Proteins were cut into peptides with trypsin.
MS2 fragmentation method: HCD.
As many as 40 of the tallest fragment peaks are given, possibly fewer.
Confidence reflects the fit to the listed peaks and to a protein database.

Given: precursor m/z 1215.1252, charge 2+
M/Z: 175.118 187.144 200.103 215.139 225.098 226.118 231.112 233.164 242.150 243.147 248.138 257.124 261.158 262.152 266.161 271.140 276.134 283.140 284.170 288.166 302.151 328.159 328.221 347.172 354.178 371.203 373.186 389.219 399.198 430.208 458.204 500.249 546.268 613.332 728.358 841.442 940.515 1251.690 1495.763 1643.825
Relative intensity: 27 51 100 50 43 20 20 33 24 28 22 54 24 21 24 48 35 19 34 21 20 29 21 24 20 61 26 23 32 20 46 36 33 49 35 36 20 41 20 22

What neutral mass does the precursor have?
2428.236 Da, where the mass equals 2 times (m/z − 1.00728).

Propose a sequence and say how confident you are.
AAGAQFIQFDEPTLVLDLESHK
Conf.: 99%

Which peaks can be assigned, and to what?
200.103 b3
371.203 y3
257.124 internal GAQ
187.144 internal TL-CO
215.139 internal TL
613.332 y5
271.140 b4
225.098 internal SH
1251.690 y11
841.442 y7
500.249 y4
728.358 y6
276.134 internal QF
284.170 y2
546.268 b6
233.164 internal FI-CO
399.198 b5
328.159 internal AGAQ
261.158 internal FI
266.161 y2-H2O
242.150 internal IQ
347.172 internal AQF
389.219 internal QFI
248.138 internal QF-CO
940.515 y8
354.178 y3-NH3
1495.763 y13

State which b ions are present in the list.
b3, b4, b5 and b6.